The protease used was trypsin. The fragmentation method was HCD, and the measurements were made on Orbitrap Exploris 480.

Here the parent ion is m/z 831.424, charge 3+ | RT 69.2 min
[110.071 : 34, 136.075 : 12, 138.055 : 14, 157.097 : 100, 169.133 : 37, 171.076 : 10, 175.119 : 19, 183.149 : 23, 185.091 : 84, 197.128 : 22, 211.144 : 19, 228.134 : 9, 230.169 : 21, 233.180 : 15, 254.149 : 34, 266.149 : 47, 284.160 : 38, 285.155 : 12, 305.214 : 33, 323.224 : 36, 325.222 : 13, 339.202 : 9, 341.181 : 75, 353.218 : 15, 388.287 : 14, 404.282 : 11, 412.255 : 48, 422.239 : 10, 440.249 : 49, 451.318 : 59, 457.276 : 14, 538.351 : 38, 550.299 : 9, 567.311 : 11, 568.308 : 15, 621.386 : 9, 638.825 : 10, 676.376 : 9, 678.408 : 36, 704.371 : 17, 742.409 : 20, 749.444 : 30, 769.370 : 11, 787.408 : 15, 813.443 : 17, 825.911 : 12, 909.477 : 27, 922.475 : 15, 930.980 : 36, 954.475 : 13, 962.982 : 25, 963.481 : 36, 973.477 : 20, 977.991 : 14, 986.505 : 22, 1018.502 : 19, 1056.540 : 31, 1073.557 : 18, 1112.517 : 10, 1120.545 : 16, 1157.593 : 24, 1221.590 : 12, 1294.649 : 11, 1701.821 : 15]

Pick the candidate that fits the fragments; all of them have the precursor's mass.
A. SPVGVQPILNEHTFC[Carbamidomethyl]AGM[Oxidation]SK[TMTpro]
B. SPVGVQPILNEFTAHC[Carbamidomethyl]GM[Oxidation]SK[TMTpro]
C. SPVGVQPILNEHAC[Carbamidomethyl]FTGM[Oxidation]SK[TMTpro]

Option: A; peptide: SPVGVQPILNEHTFC[Carbamidomethyl]AGM[Oxidation]SK[TMTpro].

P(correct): 0.99
Labelled peaks:
| m/z | ion |
|---|---|
| 110.071 | immonium H |
| 157.097 | a2 |
| 169.133 | int(PV-CO) |
| 183.149 | int(PI-CO) |
| 185.091 | b2 |
| 197.128 | int(PV) |
| 211.144 | int(PI) |
| 228.134 | int(VQ) |
| 254.149 | int(PVG) |
| 266.149 | b3-H2O |
| 284.160 | b3 |
| 285.155 | int(GVQ) |
| 305.214 | whole tag |
| 339.202 | int(QPI) |
| 341.181 | b4 |
| 353.218 | int(PVGV) |
| 412.255 | a5 |
| 422.239 | b5-H2O |
| 440.249 | b5 |
| 451.318 | y1 |
| 538.351 | y2 |
| 550.299 | b6-H2O |
| 567.311 | int(PILNE) |
| 568.308 | b6 |
| 621.386 | y3-CH4SO |
| 678.408 | y4-CH4SO |
| 704.371 | int(PILNEH) |
| 742.409 | y4 |
| 749.444 | y5-CH4SO |
| 813.443 | y5 |
| 909.477 | y6-CH4SO |
| 930.980 | y14-CH4SO^2+ |
| 954.475 | y14-NH3^2+ |
| 962.982 | y14^2+ |
| 963.481 | y14^2+ iso1 |
| 973.477 | y6 |
| 1018.502 | y15-NH3^2+ |
| 1056.540 | y7-CH4SO |
| 1120.545 | y7 |
| 1157.593 | y8-CH4SO |
| 1221.590 | y8 |
| 1294.649 | y9-CH4SO |